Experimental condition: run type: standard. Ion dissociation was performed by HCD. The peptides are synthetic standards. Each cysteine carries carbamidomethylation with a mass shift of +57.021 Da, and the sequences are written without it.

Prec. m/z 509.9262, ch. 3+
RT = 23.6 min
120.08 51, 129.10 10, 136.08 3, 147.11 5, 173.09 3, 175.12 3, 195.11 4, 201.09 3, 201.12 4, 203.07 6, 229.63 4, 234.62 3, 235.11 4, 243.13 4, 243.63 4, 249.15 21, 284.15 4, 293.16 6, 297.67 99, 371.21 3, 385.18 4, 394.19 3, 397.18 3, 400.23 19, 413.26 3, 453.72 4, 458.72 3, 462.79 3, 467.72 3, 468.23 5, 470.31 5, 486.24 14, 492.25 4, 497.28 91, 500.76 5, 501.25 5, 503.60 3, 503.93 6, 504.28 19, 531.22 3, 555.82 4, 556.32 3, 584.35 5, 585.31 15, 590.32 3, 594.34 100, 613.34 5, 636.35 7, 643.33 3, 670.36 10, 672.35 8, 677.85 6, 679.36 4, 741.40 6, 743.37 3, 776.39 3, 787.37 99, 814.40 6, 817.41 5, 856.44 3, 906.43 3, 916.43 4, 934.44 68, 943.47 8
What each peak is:
120.08  immonium F
175.12  y1
195.11  int PP
203.07  int SD
234.62  b4-H2O^2
243.63  b4^2
249.15  y5^2
284.15  b5-H2O^2
293.16  b5^2
297.67  y6^2
371.21  y7^2
385.18  b7-H2O^2
394.19  b7^2
400.23  y4
458.72  b8-H2O^2
467.72  b8^2
468.23  b4-H2O
486.24  b4
497.28  y5
585.31  b5
594.34  y6
672.35  b6
741.40  y7
787.37  b7
856.44  y8
916.43  b8-H2O
934.44  b8
943.47  y9
First choice: RQNSVSDFPPPAGR 0.99
Modifications: none | Monoisotopic mass: 1526.7590 Da | Mass error: -1.4 ppm | Matched intensity: 79% | Neutral mass: 1526.757 Da | Order taken from the database: R1-S4, P11-G13